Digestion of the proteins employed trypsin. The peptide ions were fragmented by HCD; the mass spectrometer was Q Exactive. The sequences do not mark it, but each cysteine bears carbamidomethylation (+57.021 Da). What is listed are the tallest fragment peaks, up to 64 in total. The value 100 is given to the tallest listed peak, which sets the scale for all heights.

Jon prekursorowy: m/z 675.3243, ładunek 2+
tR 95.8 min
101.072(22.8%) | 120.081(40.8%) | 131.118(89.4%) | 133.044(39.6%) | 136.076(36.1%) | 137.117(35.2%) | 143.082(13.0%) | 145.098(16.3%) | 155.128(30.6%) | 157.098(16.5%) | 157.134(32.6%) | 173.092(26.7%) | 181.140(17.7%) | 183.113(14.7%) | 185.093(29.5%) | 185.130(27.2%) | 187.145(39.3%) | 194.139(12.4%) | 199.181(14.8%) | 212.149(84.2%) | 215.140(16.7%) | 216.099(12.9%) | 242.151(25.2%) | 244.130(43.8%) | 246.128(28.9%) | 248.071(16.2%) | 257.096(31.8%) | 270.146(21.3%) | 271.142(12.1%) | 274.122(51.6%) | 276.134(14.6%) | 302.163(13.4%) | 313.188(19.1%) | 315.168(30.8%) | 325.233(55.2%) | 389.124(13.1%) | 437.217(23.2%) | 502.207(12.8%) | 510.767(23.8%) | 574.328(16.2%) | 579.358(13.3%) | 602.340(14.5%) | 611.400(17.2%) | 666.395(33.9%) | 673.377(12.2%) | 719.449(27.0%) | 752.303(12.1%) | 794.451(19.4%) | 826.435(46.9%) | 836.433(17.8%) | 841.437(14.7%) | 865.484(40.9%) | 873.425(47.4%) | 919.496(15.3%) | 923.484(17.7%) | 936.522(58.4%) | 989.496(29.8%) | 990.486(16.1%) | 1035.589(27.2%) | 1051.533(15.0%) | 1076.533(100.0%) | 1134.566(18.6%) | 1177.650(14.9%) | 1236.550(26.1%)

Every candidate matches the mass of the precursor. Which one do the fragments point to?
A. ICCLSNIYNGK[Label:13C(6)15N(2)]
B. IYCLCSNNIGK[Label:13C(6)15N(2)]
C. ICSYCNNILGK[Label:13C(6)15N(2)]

C.

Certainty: 99%
Fragment ions:
133.04 → imm(C(cam))
136.08 → imm(Y)
137.12 → y1-H2O
155.13 → y1
194.14 → y2-H2O
212.15 → y2
246.13 → a2
274.12 → b2
325.23 → y3
389.12 → internal-CNN
502.21 → internal-CNNI
826.44 → y7
989.50 → y8
1076.53 → y9
1236.55 → y10